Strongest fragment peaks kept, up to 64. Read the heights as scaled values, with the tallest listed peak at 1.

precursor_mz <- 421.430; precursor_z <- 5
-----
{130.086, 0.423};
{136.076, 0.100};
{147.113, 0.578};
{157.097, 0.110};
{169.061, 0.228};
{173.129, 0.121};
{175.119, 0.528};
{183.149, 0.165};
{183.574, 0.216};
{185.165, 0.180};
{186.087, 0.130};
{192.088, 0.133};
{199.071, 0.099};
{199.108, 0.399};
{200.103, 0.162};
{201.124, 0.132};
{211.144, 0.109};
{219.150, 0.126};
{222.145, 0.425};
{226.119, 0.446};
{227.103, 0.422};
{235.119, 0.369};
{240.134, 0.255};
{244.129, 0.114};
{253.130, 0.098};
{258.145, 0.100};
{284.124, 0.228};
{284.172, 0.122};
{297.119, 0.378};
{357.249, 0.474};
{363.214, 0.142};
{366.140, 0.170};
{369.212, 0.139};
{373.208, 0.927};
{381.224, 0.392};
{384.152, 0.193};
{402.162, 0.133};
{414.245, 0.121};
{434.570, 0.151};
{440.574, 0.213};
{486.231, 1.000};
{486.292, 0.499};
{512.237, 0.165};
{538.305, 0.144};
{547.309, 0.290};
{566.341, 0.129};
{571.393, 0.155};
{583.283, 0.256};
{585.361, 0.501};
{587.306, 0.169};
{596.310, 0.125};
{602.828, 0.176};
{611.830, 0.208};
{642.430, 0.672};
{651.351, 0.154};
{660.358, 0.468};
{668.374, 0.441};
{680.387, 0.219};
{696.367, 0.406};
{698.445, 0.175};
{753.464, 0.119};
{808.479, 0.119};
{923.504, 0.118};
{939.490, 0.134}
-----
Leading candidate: EGQSIGVIPEGIDKNGKPHK
How sure: 99%
PTMs: none
Matched intensity: 33%
Backbone bonds with an ion: 11 of 19
Species: Cajanus cajan
Neutral mass: 2102.114 Da
Order not fixed by the main ion series: E1-S4, I5-I8, G11-I12, G16-K17
Identified fragments:
y1-NH3: 130.09
y1: 147.11
b2-H2O: 169.06
int(SIG-H2O): 240.13
int(SIG): 258.15
int(PEG): 284.12
y2: 284.17
b3-H2O: 297.12
y3-H2O: 363.21
y3: 381.22
b4-H2O: 384.15
b4: 402.16
y12+++: 440.57
int(PEGID): 512.24
y10-H2O++: 538.31
y10++: 547.31
y5: 566.34
y11-H2O++: 602.83
y11++: 611.83
y12-H2O++: 651.35
y12++: 660.36
y6: 680.39
y7: 808.48
y8: 923.50

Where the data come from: Material from Cajanus cajan was analysed. Conditions of this sample: material: leaf. Digestion enzyme: trypsin. Data acquired on Q Exactive HF.